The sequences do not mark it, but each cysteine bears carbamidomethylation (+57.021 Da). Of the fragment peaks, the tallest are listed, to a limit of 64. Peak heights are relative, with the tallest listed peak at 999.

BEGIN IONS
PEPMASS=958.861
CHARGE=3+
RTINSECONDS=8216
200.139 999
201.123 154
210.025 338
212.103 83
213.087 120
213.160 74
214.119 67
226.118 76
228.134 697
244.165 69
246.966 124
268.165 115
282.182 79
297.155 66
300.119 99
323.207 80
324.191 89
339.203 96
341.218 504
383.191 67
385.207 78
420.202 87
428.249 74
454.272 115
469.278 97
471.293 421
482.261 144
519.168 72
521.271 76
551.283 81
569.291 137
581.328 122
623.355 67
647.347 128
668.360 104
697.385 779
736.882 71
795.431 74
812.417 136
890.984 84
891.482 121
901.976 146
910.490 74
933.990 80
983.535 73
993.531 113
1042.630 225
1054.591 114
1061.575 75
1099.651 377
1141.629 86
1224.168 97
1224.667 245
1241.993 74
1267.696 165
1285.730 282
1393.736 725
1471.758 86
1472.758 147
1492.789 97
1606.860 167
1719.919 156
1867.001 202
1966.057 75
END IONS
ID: NLISPDLGVVFLNVPENLKDPEPNIK
Assignment confidence: 99%
Modified residues: none | Molecular formula: C131H212N32O40 | Calculated mass: 2873.5539 Da | Bond coverage: 13 of 25 | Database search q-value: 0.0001 | Source protein: Microtubule-associated protein 1B (Map1b, P14873) | Location: 348-373
Annotated peaks: 200.139 is a2, 697.385 is y6, 1393.736 is y12, 228.134 is b2, 341.218 is b3, 471.293 is y4, 1224.667 is y22²⁺ M+1, 1867.001 is y16, 1606.860 is y14, 1267.696 is y23²⁺, 1719.919 is y15, 201.123 is int. IS, 482.261 is int. PDLGV, 812.417 is y7, 581.328 is int. PDLGVV, 891.482 is b9-H2O, 213.087 is int. PD, 454.272 is y4-NH3, 300.119 is int. SPD, 1492.789 is y13, 1224.168 is y22²⁺, 324.191 is b3-NH3, 212.103 is int. PN, 551.283 is int. PEPNI, 933.990 is y16²⁺, 323.207 is b3-H2O, 385.207 is int. DLGV, 1061.575 is y19²⁺, 1966.057 is y17, 428.249 is b4, 983.535 is y17²⁺, 214.119 is int. NV, 383.191 is int. PDLG

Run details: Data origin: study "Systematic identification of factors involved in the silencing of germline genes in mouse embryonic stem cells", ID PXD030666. Source organism: Mus musculus. The study seeks factors that silence germline genes in mouse embryonic stem cells, using a genome-wide CRISPR knockout screen with a Dazl-GFP reporter. For proteomics, endogenous USP7 was immunoprecipitated from wild-type and Usp7-knockout embryonic stem cells in three independent experiments. The knockout cells serve as the negative control for identifying USP7 interactors. Experimental condition: material: embryonic stem cells; genotype: Usp7 knockout; treatment: anti-USP7 immunoprecipitation; extract: USP7 immunoprecipitate. The enzyme used for digestion was trypsin. Acquisition was done on Q Exactive Plus.